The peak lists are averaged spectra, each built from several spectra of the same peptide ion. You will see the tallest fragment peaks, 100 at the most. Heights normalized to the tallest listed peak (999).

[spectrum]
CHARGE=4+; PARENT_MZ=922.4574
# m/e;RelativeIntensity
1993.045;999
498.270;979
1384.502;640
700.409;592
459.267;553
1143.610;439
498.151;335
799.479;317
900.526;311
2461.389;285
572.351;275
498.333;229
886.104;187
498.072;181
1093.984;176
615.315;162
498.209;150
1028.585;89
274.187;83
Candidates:
1. TTVN(+0.98)GGTVHFKGEVVN(+0.98)AAC(+57.02)AVDAGSVDQTVQLGQVR - 60%
Interpreted peaks: [(274.19, "y2"), (459.27, "y4"), (572.35, "y5"), (700.41, "y6"), (799.48, "y7"), (900.53, "y8"), (1028.59, "y9")]

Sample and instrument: The origin of the sample is Escherichia coli. Peptides were fragmented with HCD.